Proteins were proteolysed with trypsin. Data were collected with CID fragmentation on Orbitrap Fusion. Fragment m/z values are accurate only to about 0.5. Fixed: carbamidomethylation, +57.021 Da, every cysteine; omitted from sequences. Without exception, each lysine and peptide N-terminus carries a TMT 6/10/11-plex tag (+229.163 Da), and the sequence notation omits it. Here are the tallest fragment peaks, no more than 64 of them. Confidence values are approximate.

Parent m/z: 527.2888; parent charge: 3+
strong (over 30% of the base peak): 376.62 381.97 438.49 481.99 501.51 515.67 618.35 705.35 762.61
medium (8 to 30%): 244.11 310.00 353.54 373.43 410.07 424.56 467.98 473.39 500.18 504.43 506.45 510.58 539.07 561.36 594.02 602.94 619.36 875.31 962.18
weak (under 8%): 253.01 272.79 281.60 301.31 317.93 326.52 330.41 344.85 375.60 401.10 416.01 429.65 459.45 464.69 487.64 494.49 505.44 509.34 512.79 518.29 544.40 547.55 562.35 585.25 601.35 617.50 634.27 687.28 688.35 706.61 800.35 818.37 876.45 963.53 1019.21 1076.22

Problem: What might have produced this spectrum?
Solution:
  EM[Oxidation]QQLSGGQK (very strong, 99%)

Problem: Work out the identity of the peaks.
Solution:
mz,ion
438.49,b5++
481.99,b6++
376.62,y1
381.97,b4++
501.51,b7-H2O++
618.35,y4
705.35,y5
762.61,b4
561.36,y3
539.07,b8++
504.43,y2
353.54,y5++
875.31,b5
506.45,b2
594.02,b9-H2O++
510.58,b7++
310.00,y4++
410.07,y6++
619.36,y4 M+1
876.45,b5 M+1
562.35,y3 M+1
634.27,b3
601.35,y4-NH3
505.44,y2 M+1
818.37,y6
544.40,y3-NH3

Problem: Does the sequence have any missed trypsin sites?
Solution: Count: 0.

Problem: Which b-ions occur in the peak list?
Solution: b2, b3, b4, b5, b6, b7 and b8.